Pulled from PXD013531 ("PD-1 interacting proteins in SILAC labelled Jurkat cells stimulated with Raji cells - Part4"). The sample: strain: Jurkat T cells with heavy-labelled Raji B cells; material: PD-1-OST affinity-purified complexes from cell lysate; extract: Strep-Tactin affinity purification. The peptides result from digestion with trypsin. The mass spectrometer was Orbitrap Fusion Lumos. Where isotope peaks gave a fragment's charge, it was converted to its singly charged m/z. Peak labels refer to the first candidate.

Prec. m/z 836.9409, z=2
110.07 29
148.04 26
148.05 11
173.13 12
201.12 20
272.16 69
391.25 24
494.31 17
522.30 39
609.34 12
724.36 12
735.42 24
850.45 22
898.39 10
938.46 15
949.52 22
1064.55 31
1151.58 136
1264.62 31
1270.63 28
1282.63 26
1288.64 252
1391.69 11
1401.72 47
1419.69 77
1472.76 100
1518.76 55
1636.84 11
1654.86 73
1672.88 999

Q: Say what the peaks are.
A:
110.07 → imm H
173.13 → a2
201.12 → b2
272.16 → b3
391.25 → y3
494.31 → a5
522.30 → b5
609.34 → b6
724.36 → b7
735.42 → y7
850.45 → y8
938.46 → b9
949.52 → y9
1064.55 → y10
1151.58 → y11
1264.62 → b13-H2O
1270.63 → y12-H2O
1282.63 → b13
1288.64 → y12
1391.69 → a14
1401.72 → y13
1419.69 → b14
1472.76 → y14
1518.76 → b15
1672.88 → p

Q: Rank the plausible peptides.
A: TVAIHSDVDASSVHVK[Label:13C(6)15N(2)] (prob. 0.99)